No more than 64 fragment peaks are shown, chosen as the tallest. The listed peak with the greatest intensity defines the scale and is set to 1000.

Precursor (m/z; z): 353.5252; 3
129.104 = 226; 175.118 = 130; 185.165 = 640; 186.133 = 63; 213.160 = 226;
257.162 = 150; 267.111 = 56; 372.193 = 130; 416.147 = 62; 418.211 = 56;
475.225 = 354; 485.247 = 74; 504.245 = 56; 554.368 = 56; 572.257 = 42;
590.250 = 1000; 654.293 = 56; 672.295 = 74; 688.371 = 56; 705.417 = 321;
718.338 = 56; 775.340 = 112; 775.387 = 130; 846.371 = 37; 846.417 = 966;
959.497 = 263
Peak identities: 175.118: y1 | 185.165: a2 | 213.160: b2 | 257.162: int AGK | 418.211: y3 | 475.225: y4 | 590.250: y5 | 718.338: y6 | 846.417: y8 | 959.497: y9
Matches:
- VLAGKDGQDR (99%)
Elemental formula: C43H75N15O16 | Theoretical neutral mass: 1057.5516 Da | Cleavages seen: 7 of 9 | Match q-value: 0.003 | Stretches of unproven order: A3-G4, Q8-D9

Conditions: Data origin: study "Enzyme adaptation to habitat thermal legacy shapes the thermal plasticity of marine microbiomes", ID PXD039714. Native proteomes of marine sediment microbial communities from sites along a latitudinal temperature gradient were analysed by shotgun proteomics. The study asks whether enzyme thermal adaptation to habitat temperature (mean annual temperature and variability) explains microbiome thermal plasticity. Conditions of this sample: organism: marine sediment microbial community; material: marine sediment proteome. The digesting enzyme was trypsin. The mass spectrometer used for acquisition was TripleTOF 5600.